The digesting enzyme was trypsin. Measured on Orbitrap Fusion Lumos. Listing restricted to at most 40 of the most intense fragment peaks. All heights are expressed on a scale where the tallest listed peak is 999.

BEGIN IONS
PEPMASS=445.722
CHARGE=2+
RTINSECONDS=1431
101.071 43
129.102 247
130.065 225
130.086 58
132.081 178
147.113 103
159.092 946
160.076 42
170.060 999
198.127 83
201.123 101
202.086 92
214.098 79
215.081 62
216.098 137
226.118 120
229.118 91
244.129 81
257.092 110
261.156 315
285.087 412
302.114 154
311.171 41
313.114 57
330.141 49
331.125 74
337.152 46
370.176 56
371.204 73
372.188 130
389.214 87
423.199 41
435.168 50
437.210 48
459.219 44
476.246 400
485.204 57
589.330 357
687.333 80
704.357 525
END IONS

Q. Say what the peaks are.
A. 101.071 Imm-Q, 129.102 y1-18, 130.086 y1-17, 147.113 y1, 159.092 Imm-W, 201.123 internal IS, 216.098 internal SQ, 229.118 internal DI, 244.129 y2-17, 261.156 y2, 302.114 b2, 330.141 internal SQN, 371.204 y3-18, 372.188 y3-17, 389.214 y3, 437.210 precursor-17^2, 459.219 y4-17, 476.246 y4, 589.330 y5, 687.333 y6-17, 704.357 y6

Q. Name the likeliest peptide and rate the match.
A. WDISQNK, 0.99

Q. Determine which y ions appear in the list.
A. y1, y2, y3, y4, y5 and y6.

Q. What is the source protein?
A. Leucine-rich repeat-containing protein, typical subtype (Fjoh_3247, A5FEV4), residues 1587 to 1593.